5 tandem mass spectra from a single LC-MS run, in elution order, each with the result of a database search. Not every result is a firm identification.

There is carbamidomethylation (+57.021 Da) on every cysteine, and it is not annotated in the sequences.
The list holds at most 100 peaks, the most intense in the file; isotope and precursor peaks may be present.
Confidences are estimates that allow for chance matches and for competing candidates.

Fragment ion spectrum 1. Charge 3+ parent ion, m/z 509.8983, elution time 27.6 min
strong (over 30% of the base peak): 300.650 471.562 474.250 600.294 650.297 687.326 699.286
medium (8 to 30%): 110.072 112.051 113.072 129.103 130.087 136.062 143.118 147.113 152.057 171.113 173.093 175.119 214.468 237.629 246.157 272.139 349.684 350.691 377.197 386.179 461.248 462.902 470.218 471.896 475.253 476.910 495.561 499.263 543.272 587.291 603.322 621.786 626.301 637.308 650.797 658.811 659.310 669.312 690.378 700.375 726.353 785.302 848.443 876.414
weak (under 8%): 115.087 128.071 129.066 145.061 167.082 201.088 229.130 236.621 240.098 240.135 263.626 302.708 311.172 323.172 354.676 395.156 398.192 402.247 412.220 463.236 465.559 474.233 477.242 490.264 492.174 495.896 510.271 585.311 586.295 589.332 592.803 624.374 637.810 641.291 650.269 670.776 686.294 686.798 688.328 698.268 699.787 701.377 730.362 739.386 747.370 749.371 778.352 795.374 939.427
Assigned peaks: 175.12 -> y1; 246.16 -> y2; 377.20 -> y3; 474.25 -> y4; 237.63 -> y4(2+); 698.27 -> y6; 785.30 -> y7; 171.11 -> b2; 499.26 -> b5; 586.30 -> b6; 229.13 -> y2-NH3; 543.27 -> y5-H3PO4; 272.14 -> y5-H3PO4(2+); 600.29 -> y6-H3PO4; 300.65 -> y6-H3PO4(2+); 687.33 -> y7-H3PO4; 143.12 -> a2; 476.91 -> p-H3PO4(3+); 145.06 -> internal SG; 386.18 -> internal GGRD; 475.25 -> y4 13C; 477.24 -> p-H3PO4(3+) 13C; 688.33 -> y7-H3PO4 13C
Sequence: LGGRDSRSGS[+79.9663]PMAR picked at isotope +1 [0.90]
Molecular formula: C56H100N23O23PS; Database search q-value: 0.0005

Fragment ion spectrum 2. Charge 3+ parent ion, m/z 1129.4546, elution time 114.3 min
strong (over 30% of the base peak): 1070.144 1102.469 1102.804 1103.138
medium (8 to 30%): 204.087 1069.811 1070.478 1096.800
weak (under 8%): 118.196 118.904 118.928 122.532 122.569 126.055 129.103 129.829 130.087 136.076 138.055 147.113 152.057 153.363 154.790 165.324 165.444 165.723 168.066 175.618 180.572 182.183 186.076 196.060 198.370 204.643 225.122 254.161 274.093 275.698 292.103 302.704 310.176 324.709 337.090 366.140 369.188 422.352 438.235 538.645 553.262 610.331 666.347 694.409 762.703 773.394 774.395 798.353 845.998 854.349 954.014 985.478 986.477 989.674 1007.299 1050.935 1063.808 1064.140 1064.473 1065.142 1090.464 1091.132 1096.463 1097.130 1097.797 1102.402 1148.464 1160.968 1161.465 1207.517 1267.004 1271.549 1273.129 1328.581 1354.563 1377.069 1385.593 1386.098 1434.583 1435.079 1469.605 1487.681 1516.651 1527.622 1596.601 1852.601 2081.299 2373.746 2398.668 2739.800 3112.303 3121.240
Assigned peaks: 147.11 -> y1; 310.18 -> y2; 438.24 -> y4; 553.26 -> y5; 666.35 -> y6; 254.16 -> b2; 369.19 -> b3; 610.33 -> b5; 773.39 -> b6; 985.48 -> b8; 129.10 -> y1-H2O; 130.09 -> y1-NH3; 1096.46 -> p-H3PO4(3+); 136.08 -> Y immonium; 774.40 -> b6 13C; 986.48 -> b8 13C; 1096.80 -> p-H3PO4(3+) 13C; 1097.13 -> p-H3PO4(3+) 13C2
Sequence: RPDIQYPDAT[+79.9663]DEDITSHMES[+79.9663]EELN[+0.9840]GAYK picked at isotope +1 [0.90]
Molecular formula: C136H207N35O60P2S

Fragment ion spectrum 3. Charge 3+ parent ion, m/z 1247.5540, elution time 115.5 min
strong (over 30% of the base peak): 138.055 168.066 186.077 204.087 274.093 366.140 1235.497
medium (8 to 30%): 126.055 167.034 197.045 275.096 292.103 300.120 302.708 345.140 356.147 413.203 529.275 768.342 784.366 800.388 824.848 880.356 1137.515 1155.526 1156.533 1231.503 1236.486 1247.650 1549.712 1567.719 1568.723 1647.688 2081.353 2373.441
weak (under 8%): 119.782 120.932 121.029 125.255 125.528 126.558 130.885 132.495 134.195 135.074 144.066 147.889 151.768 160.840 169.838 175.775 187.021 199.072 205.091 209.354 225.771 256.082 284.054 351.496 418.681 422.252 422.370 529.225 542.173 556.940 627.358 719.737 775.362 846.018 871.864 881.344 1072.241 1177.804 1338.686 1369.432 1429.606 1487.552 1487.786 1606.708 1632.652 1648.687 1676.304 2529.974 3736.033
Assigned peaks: 529.28 -> y4; 800.39 -> y7; 1155.53 -> y10; 1567.72 -> y14; 784.37 -> y14(2+); 345.14 -> b3; 529.23 -> b5; 1137.52 -> y10-H2O; 1549.71 -> y14-H2O; 775.36 -> y14-H2O(2+); 199.07 -> b2-H2O; 1156.53 -> y10 13C; 1568.72 -> y14 13C
Sequence: ESQPSPPAQEAGYSTLAQSY[+79.9663]PSDLPEEPSSPQER picked at isotope +1 [0.20]; else ESQPSPPAQEAGYSTLAQSYPSDLPEEPSS[+79.9663]PQER picked at isotope +1 [0.15]; else ESQPSPPAQEAGY[+79.9663]STLAQSYPSDLPEEPSSPQER picked at isotope +1 [0.10]; else ESQPSPPAQEAGYSTLAQS[+79.9663]YPSDLPEEPSSPQER picked at isotope +1 [0.05]; else none of these [0.50]
Positional isomers that this scan does not fully resolve.

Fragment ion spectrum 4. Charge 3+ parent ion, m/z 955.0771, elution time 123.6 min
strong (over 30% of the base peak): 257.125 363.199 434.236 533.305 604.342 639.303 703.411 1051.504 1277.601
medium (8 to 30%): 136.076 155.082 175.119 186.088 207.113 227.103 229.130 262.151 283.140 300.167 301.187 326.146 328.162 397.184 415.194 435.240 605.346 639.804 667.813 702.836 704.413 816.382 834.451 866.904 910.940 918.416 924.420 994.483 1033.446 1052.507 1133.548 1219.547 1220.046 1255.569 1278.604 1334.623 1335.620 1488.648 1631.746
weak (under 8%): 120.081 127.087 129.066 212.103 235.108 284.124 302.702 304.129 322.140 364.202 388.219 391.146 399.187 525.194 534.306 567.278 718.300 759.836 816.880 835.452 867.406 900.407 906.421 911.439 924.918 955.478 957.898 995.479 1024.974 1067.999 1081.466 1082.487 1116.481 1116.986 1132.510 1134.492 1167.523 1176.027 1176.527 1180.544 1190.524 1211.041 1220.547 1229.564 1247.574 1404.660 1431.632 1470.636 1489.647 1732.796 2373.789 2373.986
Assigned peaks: 175.12 -> y1; 262.15 -> y2; 363.20 -> y3; 434.24 -> y4; 533.31 -> y5; 604.34 -> y6; 703.41 -> y7; 834.45 -> y8; 994.48 -> y9; 1051.50 -> y10; 1180.54 -> y11; 1277.60 -> y12; 639.30 -> y12(2+); 1334.62 -> y13; 667.81 -> y13(2+); 129.07 -> b2; 186.09 -> b3; 257.13 -> b4; 328.16 -> b5; 415.19 -> b6; 718.30 -> b9; 918.42 -> b11; 1033.45 -> b12; 1134.49 -> b13; 1247.57 -> b14; 759.84 -> y15-H3PO4(2+); 1631.75 -> y16-H3PO4; 816.38 -> y16-H3PO4(2+); 1732.80 -> y17-H3PO4; 866.90 -> y17-H3PO4(2+); 924.42 -> y18-H3PO4(2+); 1132.51 -> y22-H3PO4(2+); 1176.03 -> y23-H3PO4(2+); 1219.55 -> y24-H3PO4(2+); 397.18 -> b6-H2O; 900.41 -> b11-H2O; 1116.48 -> b13-H2O; 1229.56 -> b14-H2O; 1431.63 -> b16-H3PO4; 1488.65 -> b17-H3PO4; 229.13 -> a4; 300.17 -> a5; 127.09 -> internal GP-CO; 155.08 -> internal GP; 227.10 -> internal PE; 284.12 -> internal GPE; 391.15 -> internal CMV; 364.20 -> y3 13C; 435.24 -> y4 13C; 534.31 -> y5 13C; 605.35 -> y6 13C; 639.80 -> y12(2+) 13C; 704.41 -> y7 13C; 816.88 -> y16-H3PO4(2+) 13C; 835.45 -> y8 13C; 867.41 -> y17-H3PO4(2+) 13C; 924.92 -> y18-H3PO4(2+) 13C; 995.48 -> y9 13C; 1052.51 -> y10 13C; 1176.53 -> y23-H3PO4(2+) 13C; 1220.05 -> y24-H3PO4(2+) 13C; 1220.55 -> y24-H3PO4(2+) 13C2; 1278.60 -> y12 13C; 1335.62 -> y13 13C; 1489.65 -> b17-H3PO4 13C
Sequence: GAGAASSTDSLDTLS[+79.9663]N[+0.9840]GPEGCMVAVATSR [0.90]
Molecular formula: C110H184N33O50PS2

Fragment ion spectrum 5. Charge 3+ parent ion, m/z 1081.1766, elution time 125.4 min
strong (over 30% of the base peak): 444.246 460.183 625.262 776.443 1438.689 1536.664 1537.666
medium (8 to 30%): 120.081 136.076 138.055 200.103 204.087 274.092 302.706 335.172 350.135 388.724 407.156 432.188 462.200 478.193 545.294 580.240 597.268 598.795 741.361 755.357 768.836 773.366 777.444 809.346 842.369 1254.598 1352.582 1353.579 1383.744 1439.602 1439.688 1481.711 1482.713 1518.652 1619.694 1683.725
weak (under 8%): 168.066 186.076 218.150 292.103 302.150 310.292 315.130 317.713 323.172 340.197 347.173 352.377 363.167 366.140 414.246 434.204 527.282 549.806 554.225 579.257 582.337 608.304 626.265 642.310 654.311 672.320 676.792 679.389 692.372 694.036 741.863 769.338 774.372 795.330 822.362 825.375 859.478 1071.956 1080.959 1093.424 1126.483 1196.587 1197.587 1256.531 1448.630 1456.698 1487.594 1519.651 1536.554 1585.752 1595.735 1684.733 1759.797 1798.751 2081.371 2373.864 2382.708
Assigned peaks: 414.25 -> y4; 582.34 -> y6; 679.39 -> y7; 340.20 -> y7(2+); 776.44 -> y8; 388.72 -> y8(2+); 1196.59 -> y12; 598.80 -> y12(2+); 642.31 -> y13(2+); 1481.71 -> y15; 741.36 -> y15(2+); 672.32 -> b7; 773.37 -> b8; 1759.80 -> b17; 859.48 -> y9-H3PO4; 549.81 -> y12-H3PO4(2+); 1383.74 -> y15-H3PO4; 692.37 -> y15-H3PO4(2+); 654.31 -> b7-H2O; 755.36 -> b8-H2O; 120.08 -> F immonium; 741.86 -> y15(2+) 13C; 774.37 -> b8 13C; 777.44 -> y8 13C; 1197.59 -> y12 13C; 1482.71 -> y15 13C
Sequence: GTTPSDLTPDDSPLQSFPTSPAAT[+79.9663]PPPAPAAR picked at isotope +1 [0.90]
Molecular formula: C138H215N36O52P; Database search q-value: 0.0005

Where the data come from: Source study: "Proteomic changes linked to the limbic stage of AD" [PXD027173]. The specimen is from Homo sapiens. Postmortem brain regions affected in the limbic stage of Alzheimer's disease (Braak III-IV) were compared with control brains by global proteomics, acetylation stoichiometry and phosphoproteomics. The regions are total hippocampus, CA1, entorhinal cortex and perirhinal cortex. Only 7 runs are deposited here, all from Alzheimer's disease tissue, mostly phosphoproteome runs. The sample: material: brain tissue, hippocampal formation; clinical group: Alzheimer's disease (Braak stage III-IV); extract: Fe(III)-IMAC phosphopeptide enrichment. Protease for the digest: trypsin. Acquired on Q Exactive HF with HCD.